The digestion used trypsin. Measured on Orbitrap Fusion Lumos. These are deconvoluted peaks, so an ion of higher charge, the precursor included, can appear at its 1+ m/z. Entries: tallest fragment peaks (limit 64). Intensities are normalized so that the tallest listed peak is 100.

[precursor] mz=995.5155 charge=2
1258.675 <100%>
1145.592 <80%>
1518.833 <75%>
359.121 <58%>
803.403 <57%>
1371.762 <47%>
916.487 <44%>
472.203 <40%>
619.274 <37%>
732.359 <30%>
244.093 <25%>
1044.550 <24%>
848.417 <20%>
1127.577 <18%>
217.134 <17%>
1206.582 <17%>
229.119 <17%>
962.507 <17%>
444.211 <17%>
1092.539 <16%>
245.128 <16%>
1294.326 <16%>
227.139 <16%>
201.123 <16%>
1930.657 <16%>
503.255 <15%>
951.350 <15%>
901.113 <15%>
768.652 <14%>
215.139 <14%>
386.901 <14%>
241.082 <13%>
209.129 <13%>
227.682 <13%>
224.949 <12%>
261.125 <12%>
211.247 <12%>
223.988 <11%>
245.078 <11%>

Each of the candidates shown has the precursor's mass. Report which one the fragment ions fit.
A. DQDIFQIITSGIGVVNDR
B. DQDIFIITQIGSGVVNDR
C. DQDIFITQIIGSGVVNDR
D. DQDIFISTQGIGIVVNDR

B, DQDIFIITQIGSGVVNDR.

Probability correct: 0.99
Fragment assignments:
y12	1258.675
y11	1145.592
y14	1518.833
b3	359.121
y8	803.403
y13	1371.762
y9	916.487
b4	472.203
b5	619.274
b6	732.359
b2	244.093
y10	1044.550
y11-H2O	1127.577
internal DI	229.119
a4	444.211
internal DI-CO	201.123
y4	503.255
internal IT	215.139